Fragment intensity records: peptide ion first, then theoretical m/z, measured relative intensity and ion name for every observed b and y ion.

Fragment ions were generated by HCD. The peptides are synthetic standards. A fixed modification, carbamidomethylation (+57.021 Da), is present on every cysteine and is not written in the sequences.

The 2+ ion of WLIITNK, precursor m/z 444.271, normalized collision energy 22
[741.429,2] <b6>
[701.456,266] <y6>
[588.372,999] <y5>
[526.339,9] <b4>
[475.287,253] <y4>
[413.255,72] <b3>
[362.203,96] <y3>
[351.231,3] <y6^2+>
[300.171,417] <b2>
[294.689,12] <y5^2+>
[261.156,33] <y2>

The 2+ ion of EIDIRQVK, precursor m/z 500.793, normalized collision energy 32
[871.536,54] <y7>
[854.473,170] <b7>
[758.452,999] <y6>
[755.405,161] <b6>
[643.425,447] <y5>
[627.346,70] <b5>
[530.341,229] <y4>
[436.272,306] <y7^2+>
[379.730,226] <y6^2+>
[378.206,16] <b6^2+>
[374.240,35] <y3>
[358.161,68] <b3>
[322.216,666] <y5^2+>
[265.674,7] <y4^2+>
[246.181,80] <y2>
[243.134,115] <b2>
[147.113,415] <y1>

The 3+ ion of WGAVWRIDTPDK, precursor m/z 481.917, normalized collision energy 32
[1129.600,55] <y9>
[1030.532,86] <y8>
[984.505,28] <b8>
[844.452,55] <y7>
[688.351,58] <y6>
[649.320,33] <b11^2+>
[629.333,999] <y11^2+>
[600.822,163] <y10^2+>
[591.806,23] <b10^2+>
[575.267,49] <y5>
[565.304,162] <y9^2+>
[515.769,136] <y8^2+>
[492.756,15] <b8^2+>
[460.240,340] <y4>
[422.730,68] <y7^2+>
[359.193,450] <y3>
[315.145,53] <b3>
[262.140,137] <y2>
[244.108,80] <b2>
[147.113,352] <y1>

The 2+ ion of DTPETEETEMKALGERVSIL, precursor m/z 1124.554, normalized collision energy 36
[1446.798,230] <y13>
[1345.751,175] <y12>
[1216.708,600] <y11>
[1085.668,638] <y10>
[1067.041,240] <y19^2+>
[1016.517,999] <y18^2+>
[957.573,944] <y9>
[903.469,259] <y16^2+>
[886.536,449] <y8>
[852.945,133] <y15^2+>
[773.452,747] <y7>
[723.903,78] <y13^2+>
[716.430,120] <y6>
[587.388,217] <y5>
[544.225,89] <b5>
[443.177,144] <b4>
[217.082,111] <b2>

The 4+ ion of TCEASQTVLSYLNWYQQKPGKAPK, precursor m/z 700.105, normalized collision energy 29
[1061.078,54] <y18^2+>
[1010.554,179] <y17^2+>
[961.020,945] <y16^2+>
[904.478,999] <y15^2+>
[877.372,73] <b8>
[860.962,376] <y14^2+>
[852.085,60] <b22^3+>
[779.430,372] <y13^2+>
[778.304,212] <b7>
[722.888,471] <y12^2+>
[677.256,77] <b6>
[665.867,154] <y11^2+>
[641.016,76] <y16^3+>
[597.372,160] <y6>
[574.310,71] <y14^3+>
[572.827,95] <y10^2+>
[549.197,32] <b5>
[462.165,110] <b4>
[391.128,40] <b3>
[315.203,77] <y3>
[262.086,117] <b2>
[244.166,195] <y2>
[147.113,112] <y1>

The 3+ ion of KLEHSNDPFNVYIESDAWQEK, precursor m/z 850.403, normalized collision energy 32
[1481.691,50] <y12>
[1444.686,55] <b12>
[1367.648,71] <y11>
[1281.622,194] <b11>
[1268.579,502] <y10>
[1182.554,236] <b10>
[1137.527,23] <b19^2+>
[1105.516,546] <y9>
[1068.511,195] <b9>
[992.432,738] <y8>
[921.442,81] <b8>
[863.389,486] <y7>
[824.390,759] <b7>
[779.388,65] <b13^2+>
[776.357,160] <y6>
[722.846,117] <b12^2+>
[709.363,74] <b6>
[661.330,388] <y5>
[641.315,616] <b11^2+>
[595.320,45] <b5>
[591.781,999] <b10^2+>
[590.293,315] <y4>
[534.759,275] <b9^2+>
[508.288,138] <b4>
[461.225,199] <b8^2+>
[412.698,208] <b7^2+>
[404.214,255] <y3>
[371.229,45] <b3>
[355.185,13] <b6^2+>
[331.169,16] <y5^2+>
[276.155,89] <y2>
[242.186,16] <b2>
[147.113,67] <y1>

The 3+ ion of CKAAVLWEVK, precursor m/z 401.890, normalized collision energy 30
[674.387,370] <y5>
[643.360,98] <b6>
[561.303,999] <y4>
[530.276,734] <b5>
[529.279,11] <b9^2+>
[431.207,501] <b4>
[375.224,231] <y3>
[360.170,114] <b3>
[337.697,38] <y5^2+>
[289.133,125] <b2>
[281.155,47] <y4^2+>
[246.181,612] <y2>
[147.113,287] <y1>

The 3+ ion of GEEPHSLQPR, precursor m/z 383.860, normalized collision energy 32
[834.458,28] <y7>
[737.405,292] <y6>
[600.346,999] <y5>
[513.314,276] <y4>
[482.254,28] <y8^2+>
[417.733,494] <y7^2+>
[400.230,202] <y3>
[369.206,932] <y6^2+>
[272.172,530] <y2>
[187.071,387] <b2>
[175.119,217] <y1>

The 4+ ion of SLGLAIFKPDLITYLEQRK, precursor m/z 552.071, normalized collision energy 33
[1375.758,103] <y11>
[937.510,418] <y7>
[918.025,190] <y15^2+>
[882.506,156] <y14^2+>
[836.462,222] <y6>
[825.964,329] <y13^2+>
[752.430,290] <y12^2+>
[706.749,67] <y18^3+>
[688.383,584] <y11^2+>
[673.399,371] <y5>
[669.054,999] <y17^3+>
[650.047,110] <y16^3+>
[612.352,529] <y15^3+>
[588.673,168] <y14^3+>
[582.343,64] <y9^2+>
[560.315,293] <y4>
[525.801,41] <y8^2+>
[469.259,284] <y7^2+>
[442.266,44] <b5>
[431.272,178] <y3>
[418.735,114] <y6^2+>
[258.145,297] <b3>
[216.140,48] <y3^2+>
[201.123,614] <b2>
[147.113,240] <y1>

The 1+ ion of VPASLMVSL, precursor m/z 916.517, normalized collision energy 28
[817.449,109] <y8>
[785.423,88] <b8>
[698.391,490] <b7>
[599.322,999] <b6>
[468.282,320] <b5>
[355.198,127] <b4>
[268.166,55] <b3>
[197.128,54] <b2>

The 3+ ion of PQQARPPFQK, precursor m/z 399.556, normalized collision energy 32
[843.484,384] <y7>
[616.345,576] <y5>
[581.315,257] <b5>
[550.304,441] <y9^2+>
[519.293,207] <y4>
[486.275,496] <y8^2+>
[461.748,447] <b8^2+>
[425.214,116] <b4>
[422.245,217] <y7^2+>
[422.240,217] <y3>
[388.214,512] <b7^2+>
[354.177,350] <b3>
[339.688,514] <b6^2+>
[291.161,202] <b5^2+>
[275.171,114] <y2>
[226.119,803] <b2>
[147.113,999] <y1>

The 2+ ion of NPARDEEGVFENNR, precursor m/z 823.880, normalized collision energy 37
[1472.640,150] <b13>
[1358.597,138] <b12>
[1244.554,368] <b11>
[1208.518,651] <y10>
[1115.512,255] <b10>
[1093.491,667] <y9>
[968.443,695] <b9>
[964.448,562] <y8>
[869.375,430] <b8>
[835.406,999] <y7>
[812.353,413] <b7>
[778.384,176] <y6>
[766.858,242] <y13^2+>
[736.824,29] <b13^2+>
[718.332,108] <y12^2+>
[683.311,335] <b6>
[682.813,200] <y11^2+>
[679.316,544] <y5>
[554.268,469] <b5>
[532.247,234] <y4>
[484.725,44] <b9^2+>
[439.241,234] <b4>
[435.191,80] <b8^2+>
[403.205,781] <y3>
[289.162,192] <y2>
[283.140,195] <b3>
[212.103,387] <b2>
[175.119,738] <y1>

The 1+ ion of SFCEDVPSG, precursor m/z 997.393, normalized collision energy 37
[639.208,81] <b5>
[524.181,115] <b4>
[395.138,614] <b3>
[359.193,68] <y4>
[260.124,999] <y3>
[235.108,548] <b2>
[163.071,97] <y2>

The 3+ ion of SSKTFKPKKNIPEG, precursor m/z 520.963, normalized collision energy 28
[882.504,88] <y8>
[785.452,14] <y7>
[743.425,36] <b13^2+>
[737.425,47] <y13^2+>
[693.909,308] <y12^2+>
[678.904,87] <b12^2+>
[657.357,33] <y6>
[630.377,999] <b11^2+>
[629.861,479] <y11^2+>
[579.338,96] <y10^2+>
[573.835,58] <b10^2+>
[551.282,55] <b5>
[516.814,21] <b9^2+>
[505.803,33] <y9^2+>
[452.766,20] <b8^2+>
[441.756,225] <y8^2+>
[415.219,14] <y4>
[404.214,52] <b4>
[388.719,19] <b7^2+>
[340.192,31] <b6^2+>
[302.135,606] <y3>
[205.082,48] <y2>
[175.071,102] <b2>